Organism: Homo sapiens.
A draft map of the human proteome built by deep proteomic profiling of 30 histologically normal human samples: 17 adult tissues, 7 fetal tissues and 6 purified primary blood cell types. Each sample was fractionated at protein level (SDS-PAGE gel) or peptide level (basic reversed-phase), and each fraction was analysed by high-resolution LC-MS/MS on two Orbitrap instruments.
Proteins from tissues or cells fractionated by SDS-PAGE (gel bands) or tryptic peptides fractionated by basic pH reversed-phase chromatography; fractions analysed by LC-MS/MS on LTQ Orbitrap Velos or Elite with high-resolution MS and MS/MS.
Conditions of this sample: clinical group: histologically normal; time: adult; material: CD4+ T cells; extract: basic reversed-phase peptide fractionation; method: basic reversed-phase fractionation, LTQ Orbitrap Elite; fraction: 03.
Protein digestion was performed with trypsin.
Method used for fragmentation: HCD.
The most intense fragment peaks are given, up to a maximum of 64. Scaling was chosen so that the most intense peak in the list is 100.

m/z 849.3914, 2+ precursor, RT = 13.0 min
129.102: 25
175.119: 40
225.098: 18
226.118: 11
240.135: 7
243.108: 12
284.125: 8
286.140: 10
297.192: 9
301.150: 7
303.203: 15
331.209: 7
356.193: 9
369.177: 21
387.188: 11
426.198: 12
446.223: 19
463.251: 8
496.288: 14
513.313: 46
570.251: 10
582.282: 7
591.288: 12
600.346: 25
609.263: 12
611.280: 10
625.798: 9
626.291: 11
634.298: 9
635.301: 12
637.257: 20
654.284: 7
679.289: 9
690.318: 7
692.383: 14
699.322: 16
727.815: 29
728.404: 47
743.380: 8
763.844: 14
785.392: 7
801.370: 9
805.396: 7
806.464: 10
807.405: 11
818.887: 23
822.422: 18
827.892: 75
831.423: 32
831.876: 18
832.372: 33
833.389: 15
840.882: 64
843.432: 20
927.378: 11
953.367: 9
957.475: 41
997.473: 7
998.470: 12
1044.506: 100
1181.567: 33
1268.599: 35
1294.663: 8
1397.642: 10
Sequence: [+43.0058]-KEESHSNDQSPQIR
Posterior probability: 0.90
Theoretical neutral mass: 1696.7765 Da; Matched intensity: 52%; Order not shown by the fragments: P11-I13
Interpreted peaks:
175.12	y1
225.10	internal-SH
226.12	internal-PQ
284.13	b2-NH3
301.15	b2
496.29	y4-NH3
513.31	y4
582.28	y10-H2O^2
591.29	y10^2
600.35	y5
625.80	y11-H2O^2
626.29	y11-NH3^2
637.26	b5-NH3
654.28	b5
690.32	y12-H2O^2
699.32	y12^2
728.40	y6
763.84	y13^2
840.88	prec-NH3^2
843.43	y7
953.37	b8-NH3
957.48	y8
1044.51	y9
1181.57	y10
1268.60	y11
1397.64	y12